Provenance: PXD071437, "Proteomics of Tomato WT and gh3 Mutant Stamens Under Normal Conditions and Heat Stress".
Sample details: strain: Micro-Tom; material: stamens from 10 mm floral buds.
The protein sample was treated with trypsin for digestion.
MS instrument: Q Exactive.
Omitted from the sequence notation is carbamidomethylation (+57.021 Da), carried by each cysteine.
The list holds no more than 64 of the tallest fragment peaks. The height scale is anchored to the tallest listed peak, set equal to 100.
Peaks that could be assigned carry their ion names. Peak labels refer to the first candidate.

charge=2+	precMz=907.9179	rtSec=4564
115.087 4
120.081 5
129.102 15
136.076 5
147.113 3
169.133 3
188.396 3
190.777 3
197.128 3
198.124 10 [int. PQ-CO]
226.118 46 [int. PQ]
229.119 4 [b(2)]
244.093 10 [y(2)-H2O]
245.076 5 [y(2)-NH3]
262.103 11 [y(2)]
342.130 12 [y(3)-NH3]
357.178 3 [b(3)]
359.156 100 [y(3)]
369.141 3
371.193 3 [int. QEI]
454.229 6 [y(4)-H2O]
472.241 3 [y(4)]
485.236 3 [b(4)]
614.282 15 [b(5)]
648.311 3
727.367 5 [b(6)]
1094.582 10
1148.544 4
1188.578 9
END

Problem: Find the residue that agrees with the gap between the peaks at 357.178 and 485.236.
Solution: The separation is 128.058, consistent with glutamine (Q) at residue mass 128.059.

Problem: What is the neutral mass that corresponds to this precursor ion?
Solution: Using (m/z − 1.00728) × 2, the mass is 1813.821 Da.

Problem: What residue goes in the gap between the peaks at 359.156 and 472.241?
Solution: The observed gap, 113.085, agrees with the residue mass of leucine or isoleucine (L/I), 113.084.

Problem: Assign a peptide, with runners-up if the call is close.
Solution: DLQQEITDGDVEIPQD
Match confidence: 99%